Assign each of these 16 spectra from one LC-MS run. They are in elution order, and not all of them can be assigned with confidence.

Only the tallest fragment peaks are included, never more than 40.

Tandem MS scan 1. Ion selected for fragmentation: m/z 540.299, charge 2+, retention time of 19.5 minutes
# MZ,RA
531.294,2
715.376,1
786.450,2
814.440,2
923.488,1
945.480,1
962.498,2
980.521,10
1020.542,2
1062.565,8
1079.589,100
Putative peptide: RPRHQGVMV (high)
Bond coverage: 2 of 8
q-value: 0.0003
Stretches of unproven order: P2-M8
Annotation: 531.294 (prec-H2O++), 715.376 (b6-NH3), 814.440 (b7-NH3), 923.488 (y8), 945.480 (b8-NH3), 962.498 (b8), 1079.589 (prec)

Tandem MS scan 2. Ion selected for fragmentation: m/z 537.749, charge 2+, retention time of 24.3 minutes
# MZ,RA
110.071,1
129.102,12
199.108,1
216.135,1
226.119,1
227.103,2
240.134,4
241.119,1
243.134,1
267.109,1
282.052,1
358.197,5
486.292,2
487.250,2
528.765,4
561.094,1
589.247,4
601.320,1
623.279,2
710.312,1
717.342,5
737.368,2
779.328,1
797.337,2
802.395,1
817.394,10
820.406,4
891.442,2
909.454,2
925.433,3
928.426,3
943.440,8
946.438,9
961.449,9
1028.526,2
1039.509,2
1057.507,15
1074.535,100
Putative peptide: HEENISSKM (high)
Bond coverage: 5 of 8
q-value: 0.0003
Species: Homo sapiens
Stretches of unproven order: H1-E2, E3-I5
Annotation: 110.071 (immonium H), 267.109 (b2), 623.279 (b5), 710.312 (b6), 779.328 (b7-H2O), 797.337 (b7), 925.433 (b8)
Probably mixed in: KESEDKPEI [z=2] - 358.197 (y3), 486.292 (y4), 589.247 (b5), 601.320 (y5), 717.342 (b6), 817.394 (y7), 943.440 (b8), 946.438 (y8)

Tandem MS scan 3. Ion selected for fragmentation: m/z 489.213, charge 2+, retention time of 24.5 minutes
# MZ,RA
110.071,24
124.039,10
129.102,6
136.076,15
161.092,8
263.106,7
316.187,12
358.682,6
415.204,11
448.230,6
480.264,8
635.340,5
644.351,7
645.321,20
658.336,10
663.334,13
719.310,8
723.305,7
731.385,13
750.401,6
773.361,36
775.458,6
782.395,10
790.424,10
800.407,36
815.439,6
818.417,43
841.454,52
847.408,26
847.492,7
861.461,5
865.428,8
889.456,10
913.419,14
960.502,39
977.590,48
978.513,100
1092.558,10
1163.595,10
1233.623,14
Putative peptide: GM(+15.99)DSRPPMA (high)
Bond coverage: 3 of 8
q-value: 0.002
Species: Homo sapiens
Stretches of unproven order: G1-M2, S4-R5, P6-A9
Annotation: 415.204 (y4), 658.336 (y6), 773.361 (y7)

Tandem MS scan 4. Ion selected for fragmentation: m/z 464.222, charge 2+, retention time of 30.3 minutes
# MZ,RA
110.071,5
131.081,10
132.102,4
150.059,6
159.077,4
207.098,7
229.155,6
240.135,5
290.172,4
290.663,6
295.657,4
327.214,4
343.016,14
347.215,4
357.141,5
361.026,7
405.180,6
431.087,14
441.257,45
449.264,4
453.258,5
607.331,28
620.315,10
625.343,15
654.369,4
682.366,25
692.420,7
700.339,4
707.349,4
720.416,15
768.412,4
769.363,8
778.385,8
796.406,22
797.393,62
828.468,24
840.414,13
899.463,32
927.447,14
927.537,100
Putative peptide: SAGPSHVAAM (high)
Bond coverage: 3 of 9
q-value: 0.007
Species: Homo sapiens
Stretches of unproven order: S1-A2, G3-A8
Annotation: 110.071 (immonium H), 131.081 (a2), 150.059 (y1), 159.077 (b2), 707.349 (b8), 769.363 (y8), 778.385 (b9)
Probably mixed in: RVANPSGNL [z=2] - 132.102 (y1), 327.214 (b3), 441.257 (b4), 625.343 (b6), 682.366 (b7), 796.406 (b8)

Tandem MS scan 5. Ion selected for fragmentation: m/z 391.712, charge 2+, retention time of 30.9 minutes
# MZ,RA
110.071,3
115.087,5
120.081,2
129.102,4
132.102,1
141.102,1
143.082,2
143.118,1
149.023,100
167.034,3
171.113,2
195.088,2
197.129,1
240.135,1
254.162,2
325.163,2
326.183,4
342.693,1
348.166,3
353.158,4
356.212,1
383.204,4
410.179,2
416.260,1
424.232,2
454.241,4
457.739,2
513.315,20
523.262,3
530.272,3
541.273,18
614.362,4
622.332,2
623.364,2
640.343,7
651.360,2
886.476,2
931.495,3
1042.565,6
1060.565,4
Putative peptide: AAVSAGHGL (very high)
Bond coverage: 6 of 8
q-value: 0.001
Species: Homo sapiens
Stretches of unproven order: H7-G8
Annotation: 110.071 (immonium H), 115.087 (a2), 132.102 (y1), 143.082 (b2), 171.113 (y2-H2O), 326.183 (y3), 353.158 (internal SAGH), 383.204 (y4), 454.241 (y5), 523.262 (y6-H2O), 541.273 (y6), 622.332 (y7-H2O), 640.343 (y7)

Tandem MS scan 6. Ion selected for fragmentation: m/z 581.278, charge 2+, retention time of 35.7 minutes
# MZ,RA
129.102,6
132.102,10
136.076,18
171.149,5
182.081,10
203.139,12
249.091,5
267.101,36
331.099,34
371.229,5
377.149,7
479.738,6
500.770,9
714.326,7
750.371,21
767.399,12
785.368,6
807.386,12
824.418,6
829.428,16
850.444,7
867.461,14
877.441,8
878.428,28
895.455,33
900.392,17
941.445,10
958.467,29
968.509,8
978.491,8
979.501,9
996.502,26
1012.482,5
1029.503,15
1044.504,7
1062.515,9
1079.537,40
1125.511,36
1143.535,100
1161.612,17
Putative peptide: QPRWAQGATM(+15.99) (high)
Bond coverage: 4 of 9
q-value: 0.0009
Species: Homo sapiens
Stretches of unproven order: Q1-Q6
Annotation: 249.091 (y2-H2O), 267.101 (y2), 377.149 (y4-H2O), 750.371 (b6-NH3), 767.399 (b6), 807.386 (b7-NH3), 824.418 (b7), 867.461 (a8), 877.441 (b8-H2O), 878.428 (b8-NH3), 895.455 (b8), 968.509 (a9), 978.491 (b9-H2O), 979.501 (b9-H2O isotope), 996.502 (b9)

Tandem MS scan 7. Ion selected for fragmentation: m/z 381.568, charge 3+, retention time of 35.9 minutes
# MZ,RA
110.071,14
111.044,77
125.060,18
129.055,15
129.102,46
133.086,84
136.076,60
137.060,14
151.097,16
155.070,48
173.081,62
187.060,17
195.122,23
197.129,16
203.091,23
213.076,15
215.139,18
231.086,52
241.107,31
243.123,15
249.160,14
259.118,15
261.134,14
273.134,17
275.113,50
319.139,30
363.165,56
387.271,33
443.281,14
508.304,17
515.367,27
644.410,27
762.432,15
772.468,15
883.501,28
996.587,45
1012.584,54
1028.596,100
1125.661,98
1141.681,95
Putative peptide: KELQEKVRL (high)
Bond coverage: 5 of 8
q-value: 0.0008
Species: Homo sapiens
Stretches of unproven order: K1-E2, V7-L9
Annotation: 387.271 (y3), 443.281 (y7++), 515.367 (y4), 644.410 (y5), 772.468 (y6), 996.587 (y8-H2O)

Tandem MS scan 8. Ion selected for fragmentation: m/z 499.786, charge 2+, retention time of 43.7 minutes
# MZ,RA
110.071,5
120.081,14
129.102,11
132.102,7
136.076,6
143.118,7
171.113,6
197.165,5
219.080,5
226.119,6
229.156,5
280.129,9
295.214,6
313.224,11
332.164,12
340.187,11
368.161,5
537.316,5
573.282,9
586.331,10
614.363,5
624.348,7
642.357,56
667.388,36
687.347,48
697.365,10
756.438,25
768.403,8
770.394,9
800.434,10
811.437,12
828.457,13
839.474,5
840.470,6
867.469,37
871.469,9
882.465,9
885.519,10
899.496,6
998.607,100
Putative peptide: VAVRESPQL (very high)
Bond coverage: 4 of 8
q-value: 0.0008
Species: Homo sapiens
Stretches of unproven order: V3-S6, P7-Q8
Annotation: 132.102 (y1), 143.118 (a2), 171.113 (b2), 340.187 (y3-NH3), 537.316 (b5-H2O), 614.363 (a6), 624.348 (b6-H2O), 642.357 (b6), 811.437 (y7-NH3), 828.457 (y7), 839.474 (a8), 867.469 (b8), 882.465 (y8-NH3), 899.496 (y8)

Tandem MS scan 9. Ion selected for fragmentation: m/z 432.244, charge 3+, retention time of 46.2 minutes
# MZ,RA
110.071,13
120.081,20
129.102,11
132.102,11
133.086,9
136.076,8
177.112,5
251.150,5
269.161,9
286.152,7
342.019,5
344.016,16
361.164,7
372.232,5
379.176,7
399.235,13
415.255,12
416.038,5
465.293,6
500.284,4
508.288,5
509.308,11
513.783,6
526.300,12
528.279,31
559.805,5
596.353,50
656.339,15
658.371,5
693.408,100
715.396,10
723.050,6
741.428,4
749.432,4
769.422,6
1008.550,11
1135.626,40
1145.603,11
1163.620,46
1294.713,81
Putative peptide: REIEQLKEHL (very high)
Bond coverage: 7 of 9
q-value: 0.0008
Species: Homo sapiens
Stretches of unproven order: R1-E2, K7-E8
Annotation: 110.071 (immonium H), 132.102 (y1), 251.150 (y2-H2O), 269.161 (y2), 286.152 (b2), 399.235 (b3), 500.284 (a4), 508.288 (y4-H2O), 513.783 (b8++), 526.300 (y4), 528.279 (b4), 656.339 (b5), 741.428 (a6), 749.432 (y6-H2O), 769.422 (b6), 1008.550 (b8-H2O), 1135.626 (a9), 1145.603 (b9-H2O), 1163.620 (b9), 1294.713 (prec)

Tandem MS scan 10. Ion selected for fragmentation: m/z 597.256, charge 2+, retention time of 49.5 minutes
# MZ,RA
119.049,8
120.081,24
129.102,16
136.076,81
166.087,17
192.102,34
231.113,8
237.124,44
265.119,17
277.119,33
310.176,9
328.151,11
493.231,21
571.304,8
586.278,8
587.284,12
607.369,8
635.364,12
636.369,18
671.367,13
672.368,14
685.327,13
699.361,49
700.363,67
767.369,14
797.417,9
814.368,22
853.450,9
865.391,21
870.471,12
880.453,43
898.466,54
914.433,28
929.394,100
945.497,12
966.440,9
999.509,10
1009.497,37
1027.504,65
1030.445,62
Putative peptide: YTDEDM(+15.99)LKY (very high)
Bond coverage: 5 of 8
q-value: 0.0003
Species: Homo sapiens
Stretches of unproven order: D5-L7, K8-Y9
Annotation: 136.076 (immonium Y), 237.124 (a2), 265.119 (b2), 310.176 (y2), 685.327 (y5), 814.368 (y6), 865.391 (y7-CH4SO), 929.394 (y7), 966.440 (y8-CH4SO), 1030.445 (y8)

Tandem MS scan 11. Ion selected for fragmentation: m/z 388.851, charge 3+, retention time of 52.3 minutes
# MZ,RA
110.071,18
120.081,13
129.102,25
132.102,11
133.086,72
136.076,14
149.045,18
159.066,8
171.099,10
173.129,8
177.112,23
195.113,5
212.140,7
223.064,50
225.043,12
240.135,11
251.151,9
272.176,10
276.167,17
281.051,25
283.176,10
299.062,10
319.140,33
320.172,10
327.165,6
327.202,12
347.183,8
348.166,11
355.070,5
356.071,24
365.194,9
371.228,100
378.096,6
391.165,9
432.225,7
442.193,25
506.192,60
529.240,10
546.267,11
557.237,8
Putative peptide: KM(+15.99)DDLNLHY (very high)
Bond coverage: 5 of 8
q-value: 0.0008
Species: Homo sapiens
Stretches of unproven order: K1-D3, H8-Y9
Annotation: 110.071 (immonium H), 136.076 (immonium Y), 212.140 (b2-CH4SO), 319.140 (y2), 327.165 (b3-CH4SO), 365.194 (internal NLH), 378.096 (internal M(+15.99)DD), 391.165 (b3), 432.225 (y3), 442.193 (b4-CH4SO), 506.192 (b4), 529.240 (y4-NH3), 546.267 (y4)

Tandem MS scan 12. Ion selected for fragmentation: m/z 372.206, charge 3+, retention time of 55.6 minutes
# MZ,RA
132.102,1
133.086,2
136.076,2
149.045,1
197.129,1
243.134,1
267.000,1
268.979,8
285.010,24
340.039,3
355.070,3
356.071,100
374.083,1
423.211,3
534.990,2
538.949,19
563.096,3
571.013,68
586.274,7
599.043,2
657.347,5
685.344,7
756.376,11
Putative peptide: REHYVAVQL (high)
Bond coverage: 5 of 8
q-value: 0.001
Species: Homo sapiens
Stretches of unproven order: R1-H3, V7-Q8
Annotation: 132.102 (y1), 136.076 (immonium Y), 243.134 (y2-NH3), 423.211 (b3), 586.274 (b4), 657.347 (a5), 685.344 (b5), 756.376 (b6)

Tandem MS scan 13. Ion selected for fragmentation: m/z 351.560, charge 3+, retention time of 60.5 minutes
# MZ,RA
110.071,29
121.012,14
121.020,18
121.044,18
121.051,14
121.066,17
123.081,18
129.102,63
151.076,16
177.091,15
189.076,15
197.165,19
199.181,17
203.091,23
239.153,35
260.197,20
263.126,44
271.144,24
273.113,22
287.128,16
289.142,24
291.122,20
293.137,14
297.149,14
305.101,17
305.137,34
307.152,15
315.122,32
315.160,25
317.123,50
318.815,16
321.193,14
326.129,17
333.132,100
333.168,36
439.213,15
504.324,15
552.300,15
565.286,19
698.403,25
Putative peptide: KIIGHMLKL (high)
Bond coverage: 4 of 8
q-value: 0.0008
Species: Homo sapiens
Stretches of unproven order: K1-I3, M6-L7, K8-L9
Annotation: 110.071 (immonium H), 260.197 (y2), 321.193 (y5++), 504.324 (y4), 698.403 (y6)

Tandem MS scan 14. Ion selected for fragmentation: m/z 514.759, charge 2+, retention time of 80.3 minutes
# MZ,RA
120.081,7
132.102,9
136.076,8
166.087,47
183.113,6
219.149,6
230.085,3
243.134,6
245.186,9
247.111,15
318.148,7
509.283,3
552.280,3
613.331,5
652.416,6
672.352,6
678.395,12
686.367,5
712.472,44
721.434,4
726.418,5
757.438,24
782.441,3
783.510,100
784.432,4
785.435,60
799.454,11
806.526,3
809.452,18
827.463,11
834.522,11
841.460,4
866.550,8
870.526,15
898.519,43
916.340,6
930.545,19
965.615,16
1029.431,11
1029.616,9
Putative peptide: GEM(+15.99)AIELHL (low)
Annotation: 132.102 (y1)
Probably mixed in: VM(+15.99)APRTLLL [z=2] - 245.186 (y2), 247.111 (b2), 318.148 (b3), 672.352 (b6), 712.472 (y6), 783.510 (y7), 785.435 (b7), 898.519 (b8), 930.545 (y8)

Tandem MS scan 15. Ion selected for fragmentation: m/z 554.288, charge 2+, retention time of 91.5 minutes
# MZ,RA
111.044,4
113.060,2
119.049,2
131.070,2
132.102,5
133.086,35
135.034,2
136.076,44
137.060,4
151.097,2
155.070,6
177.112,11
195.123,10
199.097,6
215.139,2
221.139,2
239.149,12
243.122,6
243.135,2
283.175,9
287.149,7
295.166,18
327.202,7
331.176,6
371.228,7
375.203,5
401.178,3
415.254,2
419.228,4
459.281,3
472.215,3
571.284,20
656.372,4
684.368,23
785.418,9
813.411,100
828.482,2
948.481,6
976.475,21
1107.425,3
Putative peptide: REDAVLEYL (very high)
Bond coverage: 6 of 8
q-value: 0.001
Species: Homo sapiens
Stretches of unproven order: R1-D3
Annotation: 132.102 (y1), 136.076 (immonium Y), 215.139 (internal LE-CO), 243.135 (internal LE), 295.166 (y2), 401.178 (b3), 472.215 (b4), 571.284 (b5), 656.372 (a6), 684.368 (b6), 785.418 (a7), 813.411 (b7), 948.481 (a8), 976.475 (b8)

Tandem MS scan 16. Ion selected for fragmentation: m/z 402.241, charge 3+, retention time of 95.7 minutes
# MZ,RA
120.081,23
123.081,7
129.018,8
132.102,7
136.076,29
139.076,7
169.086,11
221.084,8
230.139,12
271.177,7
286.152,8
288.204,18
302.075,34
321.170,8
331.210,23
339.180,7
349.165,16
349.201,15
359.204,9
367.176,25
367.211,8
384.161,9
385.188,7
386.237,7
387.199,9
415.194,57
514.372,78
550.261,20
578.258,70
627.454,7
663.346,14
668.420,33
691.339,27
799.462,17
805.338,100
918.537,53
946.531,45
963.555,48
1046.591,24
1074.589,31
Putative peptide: REEYLLLRL (very high)
Bond coverage: 6 of 8
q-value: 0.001
Species: Homo sapiens
Stretches of unproven order: R1-E2
Annotation: 132.102 (y1), 136.076 (immonium Y), 271.177 (y2-NH3), 286.152 (b2), 288.204 (y2), 387.199 (a3), 415.194 (b3), 514.372 (y4), 550.261 (a4), 578.258 (b4), 627.454 (y5), 663.346 (a5), 691.339 (b5)

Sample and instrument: The origin of the sample is Homo sapiens. Sample conditions: material: primary tumor tissue (colon); clinical group: colorectal adenocarcinoma; extract: HLA class I peptides (W6/32 immunoprecipitation). The peptides were analyzed without enzymatic digestion. Acquired on Orbitrap Ascend.